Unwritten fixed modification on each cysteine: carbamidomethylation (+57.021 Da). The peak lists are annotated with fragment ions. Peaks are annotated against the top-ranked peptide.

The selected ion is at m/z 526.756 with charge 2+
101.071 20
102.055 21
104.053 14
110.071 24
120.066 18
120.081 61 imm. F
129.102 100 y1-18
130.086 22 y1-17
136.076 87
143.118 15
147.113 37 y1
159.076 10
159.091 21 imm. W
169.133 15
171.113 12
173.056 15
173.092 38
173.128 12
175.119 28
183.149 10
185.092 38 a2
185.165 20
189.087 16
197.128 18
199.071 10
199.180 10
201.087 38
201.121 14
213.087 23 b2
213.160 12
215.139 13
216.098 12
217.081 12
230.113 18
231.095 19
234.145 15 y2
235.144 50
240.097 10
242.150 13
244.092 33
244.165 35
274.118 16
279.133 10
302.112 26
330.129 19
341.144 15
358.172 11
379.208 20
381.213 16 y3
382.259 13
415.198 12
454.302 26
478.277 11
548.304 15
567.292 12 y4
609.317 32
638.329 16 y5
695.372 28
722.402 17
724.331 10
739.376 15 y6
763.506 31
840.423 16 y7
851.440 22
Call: DPTTAWFSK (almost certain)
Intensity explained: 28% | Cleavages seen: 7 of 8 | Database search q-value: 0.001 | Measured neutral mass: 1051.497 Da | Order not shown by the fragments: D1-P2

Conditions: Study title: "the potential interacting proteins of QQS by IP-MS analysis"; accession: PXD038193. Biological source: Arabidopsis thaliana. Sample details: material: anthers; time: flower stage 12-15; genotype: wild type; extract: anti-FLAG immunoprecipitation. Cleaved with trypsin. Spectra from LTQ, fragmentation method HCD.